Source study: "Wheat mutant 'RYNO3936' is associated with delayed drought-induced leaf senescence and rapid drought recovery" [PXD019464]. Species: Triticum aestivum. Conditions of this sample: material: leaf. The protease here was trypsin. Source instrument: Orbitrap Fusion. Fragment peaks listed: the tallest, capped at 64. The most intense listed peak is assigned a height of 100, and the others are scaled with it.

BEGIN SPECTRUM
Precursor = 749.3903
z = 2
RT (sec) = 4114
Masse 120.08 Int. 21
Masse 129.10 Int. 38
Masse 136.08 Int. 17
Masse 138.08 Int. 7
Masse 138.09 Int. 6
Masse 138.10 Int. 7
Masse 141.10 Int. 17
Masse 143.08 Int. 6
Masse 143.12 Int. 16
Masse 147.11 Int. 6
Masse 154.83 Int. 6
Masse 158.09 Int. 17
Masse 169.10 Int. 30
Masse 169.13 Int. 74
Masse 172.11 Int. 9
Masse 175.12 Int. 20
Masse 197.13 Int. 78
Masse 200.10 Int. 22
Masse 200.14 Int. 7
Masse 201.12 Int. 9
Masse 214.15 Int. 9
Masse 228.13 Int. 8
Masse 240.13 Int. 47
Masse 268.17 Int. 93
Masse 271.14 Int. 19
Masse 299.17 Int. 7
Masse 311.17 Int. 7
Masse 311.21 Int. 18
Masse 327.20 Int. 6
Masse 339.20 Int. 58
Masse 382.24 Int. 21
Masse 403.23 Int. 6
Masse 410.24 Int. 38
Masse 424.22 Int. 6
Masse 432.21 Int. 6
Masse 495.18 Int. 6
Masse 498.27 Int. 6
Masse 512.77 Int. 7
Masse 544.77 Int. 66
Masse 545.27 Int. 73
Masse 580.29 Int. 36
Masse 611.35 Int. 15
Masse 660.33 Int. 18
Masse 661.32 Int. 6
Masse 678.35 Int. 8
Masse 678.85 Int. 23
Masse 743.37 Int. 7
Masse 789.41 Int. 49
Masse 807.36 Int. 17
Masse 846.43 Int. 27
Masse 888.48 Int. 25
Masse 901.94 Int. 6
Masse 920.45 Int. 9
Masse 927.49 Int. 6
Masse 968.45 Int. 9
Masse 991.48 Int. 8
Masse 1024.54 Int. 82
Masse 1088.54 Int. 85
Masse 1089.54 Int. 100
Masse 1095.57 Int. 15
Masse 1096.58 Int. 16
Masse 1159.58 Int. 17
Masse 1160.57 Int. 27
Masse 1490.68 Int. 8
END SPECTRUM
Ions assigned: {"175.12": "y1 +R", "403.23": "y3 +VE", "660.33": "y6 +DAA", "807.36": "y7 +M[+15.9949]", "920.45": "y8 +L", "991.48": "y9 +A", "1088.54": "y10 +P", "544.77": "y10++", "1159.58": "y11 +A", "580.29": "y11++", "678.35": "y13++ +PV", "143.08": "b2 +AA", "240.13": "b3 +P", "339.20": "b4 +V", "410.24": "b5 +A", "158.09": "y1-NH3", "743.37": "y7-CH4SO", "927.49": "y9-CH4SO", "1024.54": "y10-CH4SO", "512.77": "y10-CH4SO++", "1095.57": "y11-CH4SO", "311.21": "a4", "382.24": "a5", "268.17": "internal-APV", "545.27": "y10++ 13C", "1089.54": "y10 13C", "1096.58": "y11-CH4SO 13C"}
Rank 1: AAPVAPALM[+15.9949]DAAVER (confident, 99%)
Mods: oxidation on M9 | Chemical formula: C64H108N18O21S | Theoretical neutral mass: 1496.7657 Da | Error: +0.2 ppm | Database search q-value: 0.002 | Observed mass: 1496.766 Da